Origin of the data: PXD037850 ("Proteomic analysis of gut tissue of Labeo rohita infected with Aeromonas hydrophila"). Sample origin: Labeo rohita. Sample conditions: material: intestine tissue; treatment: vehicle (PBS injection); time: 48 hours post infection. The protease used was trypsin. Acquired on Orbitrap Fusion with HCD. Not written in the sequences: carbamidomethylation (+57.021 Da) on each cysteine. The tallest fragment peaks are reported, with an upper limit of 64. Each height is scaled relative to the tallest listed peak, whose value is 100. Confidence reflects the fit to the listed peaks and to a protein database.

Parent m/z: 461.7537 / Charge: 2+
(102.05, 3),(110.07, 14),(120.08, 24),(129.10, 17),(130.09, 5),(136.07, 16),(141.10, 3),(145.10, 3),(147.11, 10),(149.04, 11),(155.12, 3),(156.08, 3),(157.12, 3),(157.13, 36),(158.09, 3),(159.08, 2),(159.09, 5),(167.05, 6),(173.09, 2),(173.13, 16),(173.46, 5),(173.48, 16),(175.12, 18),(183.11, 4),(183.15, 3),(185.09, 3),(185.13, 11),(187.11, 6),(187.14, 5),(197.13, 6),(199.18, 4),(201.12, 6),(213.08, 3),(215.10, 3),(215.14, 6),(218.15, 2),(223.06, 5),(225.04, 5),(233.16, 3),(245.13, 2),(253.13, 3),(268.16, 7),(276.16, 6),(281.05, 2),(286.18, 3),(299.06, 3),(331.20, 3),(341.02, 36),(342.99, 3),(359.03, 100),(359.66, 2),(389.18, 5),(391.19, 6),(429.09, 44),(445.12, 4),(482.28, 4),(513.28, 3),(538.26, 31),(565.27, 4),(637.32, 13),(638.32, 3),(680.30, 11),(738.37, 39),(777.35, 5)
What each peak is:
  120.08 immonium F
  145.10 a2
  158.09 y1-NH3
  173.09 b2
  175.12 y1
  276.16 y2
  391.19 y3
Peptide candidates:
* TAFIVDTR - 0.75
* TAIFVDTR - 0.15
These differ by one swap of neighbours.